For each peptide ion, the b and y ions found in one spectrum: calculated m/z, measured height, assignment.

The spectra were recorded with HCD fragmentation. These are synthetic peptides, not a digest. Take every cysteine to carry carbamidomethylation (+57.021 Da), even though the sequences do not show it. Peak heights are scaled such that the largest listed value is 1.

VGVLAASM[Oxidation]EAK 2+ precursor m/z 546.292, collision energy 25
147.11/0.03 y1;
157.10/0.08 b2;
218.15/0.03 y2;
256.17/0.56 b3;
347.19/0.02 y3;
369.25/0.15 b4;
418.71/0.11 y8++;
440.29/0.12 b5;
468.25/0.08 y9++;
494.23/0.04 y4;
496.76/0.01 y10++;
511.32/0.05 b6;
581.26/0.23 y5;
652.30/0.62 y6;
723.33/1.00 y7;
836.42/0.63 y8;
874.43/0.01 b9;
935.49/0.05 y9;
945.47/0.02 b10;
992.51/0.14 y10

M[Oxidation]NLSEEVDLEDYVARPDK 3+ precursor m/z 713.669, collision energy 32
147.11/0.16 y1;
262.09/1.00 b2;
262.14/0.05 y2;
343.20/0.06 y6++;
359.19/0.36 y3;
375.17/0.64 b3;
424.73/0.12 y7++;
462.20/0.06 b4;
482.25/0.12 y8++;
515.29/0.22 y4;
546.77/0.11 y9++;
586.33/0.74 y5;
591.24/0.05 b5;
603.31/0.17 y10++;
660.83/0.24 y11++;
685.40/0.57 y6;
710.36/0.26 y12++;
774.88/0.28 y13++;
819.36/0.06 b7;
839.40/0.25 y14++;
848.46/0.56 y7;
882.92/0.89 y15++;
934.38/0.19 b8;
939.46/0.30 y16++;
963.49/0.74 y8;
996.48/0.08 y17++;
1047.47/0.02 b9;
1092.53/0.59 y9;
1205.62/0.26 y10;
1291.54/0.04 b11;
1320.64/0.42 y11;
1419.71/0.12 y12;
1548.75/0.04 y13

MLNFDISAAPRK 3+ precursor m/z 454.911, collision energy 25
236.16/0.02 y4++;
245.13/0.17 b2;
271.67/0.02 y5++;
315.19/0.09 y6++;
359.17/0.04 b3;
371.73/0.06 y7++;
400.27/0.16 y3;
429.25/0.07 y8++;
471.30/0.14 y4;
502.78/0.22 y9++;
506.24/0.01 b4;
542.34/0.20 y5;
559.80/1.00 y10++;
616.34/0.65 y11++;
621.27/0.08 b5;
629.37/0.44 y6;
734.35/0.02 b6;
742.46/0.11 y7;
857.48/0.18 y8;
1004.55/0.04 y9

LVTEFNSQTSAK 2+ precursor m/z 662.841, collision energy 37
147.11/0.23 y1;
213.16/1.00 b2;
218.15/0.19 y2;
305.18/0.42 y3;
314.21/0.18 b3;
406.23/0.71 y4;
441.72/0.01 y8++;
443.25/0.03 b4;
534.29/0.17 y5;
621.32/0.50 y6;
735.36/0.46 y7;
882.43/0.63 y8;
1011.47/0.18 y9;
1112.52/0.46 y10;
1211.59/0.04 y11

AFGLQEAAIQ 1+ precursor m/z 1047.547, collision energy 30
147.08/0.26 y1;
219.11/0.18 b2;
260.16/0.31 y2;
276.13/1.00 b3;
389.22/0.51 b4;
402.23/0.09 y4;
517.28/0.34 b5;
646.32/0.49 b6;
717.36/0.86 b7;
788.39/0.79 b8